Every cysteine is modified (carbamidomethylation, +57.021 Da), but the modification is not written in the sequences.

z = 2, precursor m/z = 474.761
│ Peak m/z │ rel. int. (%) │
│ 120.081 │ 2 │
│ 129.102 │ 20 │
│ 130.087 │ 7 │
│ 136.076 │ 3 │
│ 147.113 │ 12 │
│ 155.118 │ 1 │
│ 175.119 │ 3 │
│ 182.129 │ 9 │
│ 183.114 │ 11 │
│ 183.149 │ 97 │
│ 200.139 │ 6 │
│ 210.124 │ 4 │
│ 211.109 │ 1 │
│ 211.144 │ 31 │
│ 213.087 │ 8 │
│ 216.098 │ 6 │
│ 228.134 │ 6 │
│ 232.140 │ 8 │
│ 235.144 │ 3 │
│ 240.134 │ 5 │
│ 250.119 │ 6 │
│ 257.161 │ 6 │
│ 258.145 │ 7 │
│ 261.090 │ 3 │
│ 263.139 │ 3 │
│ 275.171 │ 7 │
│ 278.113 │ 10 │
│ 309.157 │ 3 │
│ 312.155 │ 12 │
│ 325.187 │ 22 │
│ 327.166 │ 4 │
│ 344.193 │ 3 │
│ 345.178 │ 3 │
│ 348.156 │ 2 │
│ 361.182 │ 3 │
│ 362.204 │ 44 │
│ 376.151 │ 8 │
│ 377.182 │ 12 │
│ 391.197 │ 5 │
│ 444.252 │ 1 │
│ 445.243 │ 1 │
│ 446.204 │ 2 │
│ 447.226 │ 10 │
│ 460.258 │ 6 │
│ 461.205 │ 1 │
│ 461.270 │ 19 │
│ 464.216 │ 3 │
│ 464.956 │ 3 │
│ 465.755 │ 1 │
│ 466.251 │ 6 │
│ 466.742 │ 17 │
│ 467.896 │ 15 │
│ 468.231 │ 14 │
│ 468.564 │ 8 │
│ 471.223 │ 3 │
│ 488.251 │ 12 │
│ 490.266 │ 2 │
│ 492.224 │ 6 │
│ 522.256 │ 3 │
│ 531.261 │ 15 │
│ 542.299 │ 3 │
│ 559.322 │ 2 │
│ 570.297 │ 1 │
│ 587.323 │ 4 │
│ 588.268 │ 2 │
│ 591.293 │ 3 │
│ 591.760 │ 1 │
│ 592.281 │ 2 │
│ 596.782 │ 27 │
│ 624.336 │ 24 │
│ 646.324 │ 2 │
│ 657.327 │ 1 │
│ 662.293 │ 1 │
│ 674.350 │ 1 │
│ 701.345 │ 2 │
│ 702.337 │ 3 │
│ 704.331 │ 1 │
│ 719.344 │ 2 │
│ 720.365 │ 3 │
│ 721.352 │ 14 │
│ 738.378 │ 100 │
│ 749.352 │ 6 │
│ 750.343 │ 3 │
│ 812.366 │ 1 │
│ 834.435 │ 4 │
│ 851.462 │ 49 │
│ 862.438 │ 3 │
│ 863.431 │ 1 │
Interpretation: PLNYVSQK
Match confidence: 99%
Modifications: none; Elemental formula: C43H69N11O13; Calculated mass: 947.5076 Da; Matched intensity: 70%; Neutral mass: 947.507 Da; Order not shown by the fragments: none
Fragment matches:
738.378 → y6
183.149 → a2
851.462 → y7
362.204 → y3
211.144 → b2
624.336 → y5
325.187 → b3
129.102 → y1-H2O
461.270 → y4
721.352 → y6-NH3
488.251 → b4
377.182 → internal NYV
147.113 → y1
278.113 → internal NY
275.171 → y2
258.145 → y2-NH3
130.087 → y1-NH3
216.098 → internal SQ
466.251 → prec-NH3^2+
228.134 → internal LN
460.258 → a4
250.119 → internal NY-CO
200.139 → internal LN-CO
257.161 → y2-H2O
391.197 → internal LNY
587.323 → b5
834.435 → y7-NH3
136.076 → immonium Y
720.365 → y6-H2O
235.144 → internal YV-CO
344.193 → y3-H2O
263.139 → internal YV
361.182 → y6-NH3^2+
345.178 → y3-NH3
464.216 → internal NYVS
471.223 → b4-NH3
559.322 → a5
490.266 → internal LNYV
674.350 → b6
657.327 → b6-NH3
465.755 → prec-H2O^2+
570.297 → b5-NH3

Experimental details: Sample origin: Homo sapiens. The method of fragmentation was HCD.